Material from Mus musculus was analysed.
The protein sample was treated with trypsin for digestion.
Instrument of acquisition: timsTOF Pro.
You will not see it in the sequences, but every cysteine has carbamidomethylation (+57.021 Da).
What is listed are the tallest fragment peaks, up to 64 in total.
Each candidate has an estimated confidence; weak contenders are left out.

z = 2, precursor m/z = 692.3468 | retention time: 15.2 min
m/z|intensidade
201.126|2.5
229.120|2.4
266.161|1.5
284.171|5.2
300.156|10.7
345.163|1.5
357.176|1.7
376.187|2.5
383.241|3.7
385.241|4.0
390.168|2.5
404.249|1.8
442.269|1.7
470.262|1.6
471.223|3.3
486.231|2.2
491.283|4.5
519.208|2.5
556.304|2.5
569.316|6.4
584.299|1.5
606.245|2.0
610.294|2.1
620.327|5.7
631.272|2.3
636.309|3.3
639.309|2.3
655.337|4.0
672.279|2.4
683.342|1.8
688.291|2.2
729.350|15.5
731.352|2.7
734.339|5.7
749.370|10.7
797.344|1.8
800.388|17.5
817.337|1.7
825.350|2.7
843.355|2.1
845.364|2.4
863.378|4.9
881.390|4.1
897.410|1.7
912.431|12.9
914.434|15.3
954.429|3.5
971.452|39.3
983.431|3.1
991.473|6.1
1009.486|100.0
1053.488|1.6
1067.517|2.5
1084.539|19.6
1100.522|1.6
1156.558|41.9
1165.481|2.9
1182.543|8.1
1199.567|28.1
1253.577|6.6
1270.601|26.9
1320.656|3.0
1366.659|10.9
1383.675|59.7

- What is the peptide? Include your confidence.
  IADLGNACWVHK, 0.99

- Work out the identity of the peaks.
  y2-H2O at 266.161 | y2 at 284.171 | b3 at 300.156 | int. ADLG at 357.176 | y3 at 383.241 | a5 at 442.269 | b5 at 470.262 | y8++ at 486.231 | y4 at 569.316 | b6 at 584.299 | b11-H2O++ at 610.294 | b7 at 655.337 | precursor-H2O++ at 683.342 | y5 at 729.350 | y6 at 800.388 | y7-NH3 at 897.410 | y7 at 914.434 | y8-NH3 at 954.429 | y8 at 971.452 | b9-H2O at 983.431 | y9-NH3 at 1067.517 | y9 at 1084.539 | b10 at 1100.522 | y10-NH3 at 1182.543 | y10 at 1199.567 | y11-NH3 at 1253.577 | y11 at 1270.601
Likely interfering peptide: DLFPYEESKEK, 2+, precursor 692.84. Ions: b2 at 229.120 | b3 at 376.187 | y3 at 404.249 | y4 at 491.283 | y5 at 620.327 | y6 at 749.370 | y7 at 912.431 | y8 at 1009.486 | y9 at 1156.558